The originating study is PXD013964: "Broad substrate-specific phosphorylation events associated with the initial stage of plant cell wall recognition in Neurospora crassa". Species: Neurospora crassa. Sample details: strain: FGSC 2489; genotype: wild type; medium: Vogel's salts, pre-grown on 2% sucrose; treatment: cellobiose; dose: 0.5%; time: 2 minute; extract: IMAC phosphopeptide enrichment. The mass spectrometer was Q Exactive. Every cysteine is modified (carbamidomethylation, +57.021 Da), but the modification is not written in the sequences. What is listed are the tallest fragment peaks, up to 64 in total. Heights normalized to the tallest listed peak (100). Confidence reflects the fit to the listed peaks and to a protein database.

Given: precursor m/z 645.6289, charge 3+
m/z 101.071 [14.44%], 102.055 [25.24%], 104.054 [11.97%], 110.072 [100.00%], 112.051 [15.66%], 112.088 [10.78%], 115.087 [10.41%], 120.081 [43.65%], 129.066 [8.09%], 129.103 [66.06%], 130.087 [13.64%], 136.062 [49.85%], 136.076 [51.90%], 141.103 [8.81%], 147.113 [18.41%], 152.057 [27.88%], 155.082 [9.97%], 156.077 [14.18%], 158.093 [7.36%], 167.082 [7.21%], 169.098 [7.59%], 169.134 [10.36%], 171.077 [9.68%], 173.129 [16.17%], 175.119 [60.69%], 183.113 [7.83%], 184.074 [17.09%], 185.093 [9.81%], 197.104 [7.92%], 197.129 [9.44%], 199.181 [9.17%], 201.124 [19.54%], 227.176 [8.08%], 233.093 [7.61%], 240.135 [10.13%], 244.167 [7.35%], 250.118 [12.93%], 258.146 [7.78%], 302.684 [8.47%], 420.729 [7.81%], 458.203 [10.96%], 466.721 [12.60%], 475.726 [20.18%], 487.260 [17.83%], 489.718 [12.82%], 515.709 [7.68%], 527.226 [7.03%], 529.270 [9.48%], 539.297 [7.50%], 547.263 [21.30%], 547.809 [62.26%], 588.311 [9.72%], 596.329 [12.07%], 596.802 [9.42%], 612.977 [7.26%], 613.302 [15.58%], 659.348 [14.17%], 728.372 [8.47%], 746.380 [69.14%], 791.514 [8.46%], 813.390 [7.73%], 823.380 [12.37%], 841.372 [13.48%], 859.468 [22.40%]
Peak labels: 175.119 [y1] | 487.260 [y4] | 588.311 [y5] | 659.348 [y6] | 746.380 [y7] | 859.468 [y8] | 458.203 [b4] | 158.093 [y1-NH3] | 728.372 [y7-H2O] | 527.226 [b5-H2O] | 102.055 [a1] | 612.977 [precursor-H3PO4^3+] | 101.071 [imm. Q] | 110.072 [imm. H] | 112.088 [imm. R-NH3] | 613.302 [precursor-H3PO4^3+ isotope]
Leading candidate: ERGDSINS(ph)HISATPSQR
Estimated confidence: possible
Other candidates: ERGDS(ph)INSHISATPSQR [possible]
Same sequence; the site is what is uncertain.
Precursor neutral mass: 1933.865 Da